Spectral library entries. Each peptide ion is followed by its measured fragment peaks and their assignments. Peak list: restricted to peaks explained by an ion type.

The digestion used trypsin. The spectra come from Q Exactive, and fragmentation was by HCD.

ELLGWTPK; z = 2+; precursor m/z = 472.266
70.066 7 imm(P)
74.061 2 imm(T)
84.045 5 imm(E-H2O)
84.081 8 imm(K-NH3)
86.097 100 imm(L/I)
101.108 1 imm(K)
102.055 6 a(1)
129.102 8 y(1)-H2O
130.086 4 y(1)-NH3
143.118 3 internal LG-CO
147.113 8 y(1)
159.091 12 imm(W)
171.113 4 internal LG
199.107 1 internal TP
199.180 4 internal LL-CO
215.139 36 a(2)
216.113 2 internal GW-CO
225.123 6 b(2)-H2O
226.154 6 y(2)-H2O
227.175 2 internal LL
243.133 8 b(2)
244.108 4 internal GW
244.165 43 y(2)
327.202 2 y(3)-H2O
338.207 3 b(3)-H2O
345.156 1 internal GWT
345.212 13 y(3)
351.202 3 y(6)²⁺
357.191 1 internal LGW
395.229 1 b(4)-H2O
458.239 2 internal LGWT
531.291 2 y(4)
570.302 2 y(5)-H2O
588.313 21 y(5)
701.397 9 y(6)
Conf.: secure, 99%

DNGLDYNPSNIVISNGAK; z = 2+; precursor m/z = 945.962
130.086 2 y(1)-NH3
136.076 12 imm(Y)
143.118 4 internal GL-CO
147.113 6 y(1)
171.113 4 internal GL
172.071 3 internal NG
202.082 5 a(2)
212.066 4 b(2)-H2O
213.050 4 b(2)-NH3
213.159 2 internal IV
218.150 3 y(2)
228.134 3 internal NI
229.118 3 internal LD
230.077 32 b(2)
251.102 8 internal DY-CO
259.103 4 a(3)
269.088 8 b(3)-H2O
270.072 3 b(3)-NH3
275.171 8 y(3)
278.113 5 internal YN
279.097 5 internal DY
281.124 3 internal NPS-H2O
285.155 5 internal NGL
286.139 8 internal GLD
287.098 59 b(3)
299.135 10 internal NPS
315.166 2 internal SNI
327.203 2 internal NIV
330.140 2 internal SNGA
372.187 10 y(4)-NH3
382.171 3 b(4)-H2O
383.155 8 b(4)-NH3
389.214 10 y(4)
393.140 5 internal DYN
400.182 12 b(4)
412.219 15 internal PSNI
413.178 2 internal NPSN
459.218 3 y(5)-NH3
476.246 47 y(5)
497.199 10 b(5)-H2O
498.180 9 b(5)-NH3
511.287 13 internal PSNIV
515.209 10 b(5)
550.308 4 y(11)²⁺
572.301 2 y(6)-NH3
589.330 35 y(6)
624.371 6 internal PSNIVI
660.260 3 b(6)-H2O
661.246 4 b(6)-NH3
678.272 4 b(6)
688.398 28 y(7)
774.306 2 b(7)-H2O
775.288 5 b(7)-NH3
792.315 3 b(7)
801.483 8 y(8)
915.526 7 y(9)
1002.557 8 y(10)
1081.598 4 y(11)-H2O
1082.586 10 y(11)-NH3
1099.610 100 y(11)
1196.632 4 y(12)-NH3
1213.653 27 y(12)
1376.717 12 y(13)
1474.722 2 y(14)-NH3
1491.743 14 y(14)
Conf.: secure, 99%

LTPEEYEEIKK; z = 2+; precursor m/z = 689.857
101.108 1 imm(K)
102.055 3 imm(E)
129.102 47 y(1)-H2O
130.086 14 y(1)-NH3
136.075 8 imm(Y)
147.113 23 y(1)
171.113 3 internal TP-CO
181.097 3 internal TP-H2O
187.144 45 a(2)
197.128 2 b(2)-H2O
199.107 39 internal TP
209.092 3 internal PE-H2O
215.139 23 b(2)
227.102 42 internal PE
231.097 1 internal EE-CO
241.081 2 internal EE-H2O
242.186 5 internal IK
243.133 1 internal EI
257.197 4 y(2)-H2O
259.092 7 internal EE
265.118 2 internal EY-CO
275.102 1 internal EY-H2O
275.207 18 y(2)
293.113 5 internal EY
328.150 3 internal TPE
338.134 2 internal PEE-H2O
356.144 24 internal PEE
372.176 2 internal EEI
388.291 10 y(3)
404.144 3 internal EEY-H2O
422.155 8 internal EEY
457.193 1 internal TPEE
499.322 2 y(4)-H2O
517.334 7 y(4)
519.208 7 internal PEEY
525.261 3 y(8)-H2O²⁺
534.266 2 y(8)²⁺
535.238 2 internal YEEI
551.198 5 internal EEYE
573.786 5 y(9)-H2O²⁺
582.792 100 y(9)²⁺
633.316 6 y(10)²⁺
646.376 7 y(5)
648.250 7 internal PEEYE
777.292 21 internal PEEYEE
809.439 14 y(6)
862.382 3 b(7)
920.471 4 y(7)-H2O
938.481 27 y(7)
1049.516 3 y(8)-H2O
1067.524 22 y(8)
1146.567 1 y(9)-H2O
1164.577 32 y(9)
Conf.: secure, 99%